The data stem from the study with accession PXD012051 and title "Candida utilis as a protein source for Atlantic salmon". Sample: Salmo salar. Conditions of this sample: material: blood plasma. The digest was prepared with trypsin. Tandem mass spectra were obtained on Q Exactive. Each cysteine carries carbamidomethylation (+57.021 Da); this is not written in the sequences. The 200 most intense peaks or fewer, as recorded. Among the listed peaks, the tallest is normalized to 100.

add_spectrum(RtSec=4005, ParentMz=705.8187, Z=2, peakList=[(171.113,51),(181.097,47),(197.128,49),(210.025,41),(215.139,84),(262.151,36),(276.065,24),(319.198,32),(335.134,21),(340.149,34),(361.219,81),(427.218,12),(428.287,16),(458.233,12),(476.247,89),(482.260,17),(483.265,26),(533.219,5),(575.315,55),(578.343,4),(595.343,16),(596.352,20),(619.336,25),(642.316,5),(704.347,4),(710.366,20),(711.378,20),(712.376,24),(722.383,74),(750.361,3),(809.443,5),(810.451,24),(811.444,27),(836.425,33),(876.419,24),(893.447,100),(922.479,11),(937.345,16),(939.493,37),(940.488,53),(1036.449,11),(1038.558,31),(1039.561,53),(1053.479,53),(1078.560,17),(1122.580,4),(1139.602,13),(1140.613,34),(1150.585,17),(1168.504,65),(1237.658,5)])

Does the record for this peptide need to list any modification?
Nope.

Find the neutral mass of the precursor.
Neutral mass: 1409.623 Da; formula: (m/z − 1.00728) × 2.

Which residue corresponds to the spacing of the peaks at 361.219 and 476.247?
The step is 115.028; aspartate (D) has residue mass 115.027 and matches it.

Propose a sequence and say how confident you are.
ELDCGNFVDVSR [high]

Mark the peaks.
a2+ 215.139
y2+ 262.151
int(DC) 276.065
b3-H2O+ 340.149
y3+ 361.219
y4-H2O+ 458.233
y4+ 476.247
y5+ 575.315
y6+ 722.383
y7+ 836.425
y8-NH3+ 876.419
y8+ 893.447
y9-NH3+ 1036.449
y9+ 1053.479
y10+ 1168.504

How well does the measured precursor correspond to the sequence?
Theoretical m/z 705.8195; mass error -1.2 ppm.

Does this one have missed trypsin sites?
It has none.